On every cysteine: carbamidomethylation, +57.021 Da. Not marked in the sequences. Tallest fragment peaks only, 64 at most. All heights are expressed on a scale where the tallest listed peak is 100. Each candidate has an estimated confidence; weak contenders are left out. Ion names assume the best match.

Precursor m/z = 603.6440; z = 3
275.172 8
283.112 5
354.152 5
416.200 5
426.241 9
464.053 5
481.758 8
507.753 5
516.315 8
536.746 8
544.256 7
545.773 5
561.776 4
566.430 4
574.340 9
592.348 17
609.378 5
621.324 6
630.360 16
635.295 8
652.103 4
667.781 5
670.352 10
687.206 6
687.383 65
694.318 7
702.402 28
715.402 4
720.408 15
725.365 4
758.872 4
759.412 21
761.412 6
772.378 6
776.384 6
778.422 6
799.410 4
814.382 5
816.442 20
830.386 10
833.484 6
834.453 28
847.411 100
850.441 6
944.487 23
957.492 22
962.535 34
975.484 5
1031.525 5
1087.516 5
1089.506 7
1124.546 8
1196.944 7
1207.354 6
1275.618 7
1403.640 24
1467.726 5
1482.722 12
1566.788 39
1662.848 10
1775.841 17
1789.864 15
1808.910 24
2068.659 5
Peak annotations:
275.17	y3
481.76	b9++
516.32	y5
536.75	y11-NH3++
561.78	b10++
574.34	b5-H2O
592.35	b5
630.36	y6
670.35	y7-NH3
687.38	y7
702.40	b6-H2O
720.41	b6
758.87	b14-H2O++
759.41	b7-H2O
816.44	b8-H2O
830.39	y8-NH3
834.45	b8
847.41	y8
944.49	b9-H2O
975.48	y9
1089.51	y11
1403.64	b13-H2O
1467.73	y14
1566.79	y15
1662.85	y16-NH3
1808.91	prec
ID: ELVHIQGGQCGNQIGAK - 99%
Modifications: only the fixed ones
Molecular formula: C75H125N25O25S
Calculated mass: 1807.8999 Da
Error: +5.7 ppm
Species: Phytophthora nicotianae
Neutral mass: 1807.910 Da
Residues the ladder does not order: E1-L2, H4-I5, Q13-I14, G15-K17

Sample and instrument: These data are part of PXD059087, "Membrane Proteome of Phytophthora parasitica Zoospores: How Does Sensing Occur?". The sample was prepared from Phytophthora nicotianae. Conditions of this sample: material: zoospore flagella membrane fraction; time: zoospore stage; medium: V8 liquid medium, then 2% water agar for 7 days, zoospores released in water; extract: membrane-enriched (Mem-PER), SDS-PAGE gel band in-gel tryptic digest. Proteolytic enzyme: trypsin. Mass spectrometer used: timsTOF Pro.